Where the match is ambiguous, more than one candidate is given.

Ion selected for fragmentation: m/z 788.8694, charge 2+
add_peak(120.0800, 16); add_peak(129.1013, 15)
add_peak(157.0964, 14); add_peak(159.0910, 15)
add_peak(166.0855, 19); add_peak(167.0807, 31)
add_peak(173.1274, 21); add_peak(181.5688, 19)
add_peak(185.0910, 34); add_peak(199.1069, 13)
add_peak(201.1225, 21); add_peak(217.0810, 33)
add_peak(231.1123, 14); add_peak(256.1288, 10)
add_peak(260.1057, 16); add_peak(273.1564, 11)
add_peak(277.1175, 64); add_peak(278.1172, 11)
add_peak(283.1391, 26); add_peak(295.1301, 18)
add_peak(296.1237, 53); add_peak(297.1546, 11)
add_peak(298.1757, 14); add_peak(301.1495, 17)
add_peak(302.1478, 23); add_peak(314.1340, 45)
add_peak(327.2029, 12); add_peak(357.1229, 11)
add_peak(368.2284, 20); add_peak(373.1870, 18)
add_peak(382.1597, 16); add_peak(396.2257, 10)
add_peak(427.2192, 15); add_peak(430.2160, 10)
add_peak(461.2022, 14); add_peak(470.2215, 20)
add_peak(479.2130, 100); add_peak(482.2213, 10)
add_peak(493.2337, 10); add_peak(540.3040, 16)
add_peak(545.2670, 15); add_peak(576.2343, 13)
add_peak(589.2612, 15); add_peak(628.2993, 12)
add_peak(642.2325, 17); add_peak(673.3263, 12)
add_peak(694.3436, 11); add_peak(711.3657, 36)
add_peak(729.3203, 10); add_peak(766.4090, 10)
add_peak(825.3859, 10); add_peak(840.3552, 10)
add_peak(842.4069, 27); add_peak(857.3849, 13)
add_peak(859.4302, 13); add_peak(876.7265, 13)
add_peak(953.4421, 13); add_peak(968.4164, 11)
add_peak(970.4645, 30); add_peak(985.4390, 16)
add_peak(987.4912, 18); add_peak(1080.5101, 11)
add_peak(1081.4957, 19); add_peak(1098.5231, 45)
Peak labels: 166.0855 y1 +F | 295.1301 y2 +E | 382.1597 y3 +S | 479.2130 y4 +P | 298.1757 b3 +LPS | 540.3040 b5 +LE | 711.3657 b7 +GN | 842.4069 b8 +M | 970.4645 b9 +Q | 1098.5231 b10 +Q | 277.1175 y2-H2O | 461.2022 y4-H2O | 589.2612 y5-H2O | 694.3436 b7-NH3 | 825.3859 b8-NH3 | 953.4421 b9-NH3 | 1080.5101 b10-H2O | 1081.4957 b10-NH3 | 296.1237 internal PSE-H2O | 314.1340 internal PSE | 427.2192 internal PSLE | 120.0800 immonium F
First choice: LPSLEGNMQQPSEF, 99%
Mods: none | Molecular formula: C68H105N17O24S | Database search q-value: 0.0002 | Source protein: Vesicular inhibitory amino acid transporter (SLC32A1, Q9H598) | Measured neutral mass: 1575.724 Da | Residues the ladder does not order: L1-S3, L4-E5, G6-N7

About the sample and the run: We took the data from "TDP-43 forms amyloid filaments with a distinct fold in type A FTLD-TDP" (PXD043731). The sample was obtained from Homo sapiens. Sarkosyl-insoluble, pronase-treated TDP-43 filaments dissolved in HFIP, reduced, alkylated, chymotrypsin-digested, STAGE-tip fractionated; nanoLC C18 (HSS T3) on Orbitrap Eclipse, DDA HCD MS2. The enzyme used for digestion was chymotrypsin. Fragmentation by HCD; spectra measured on Orbitrap Eclipse.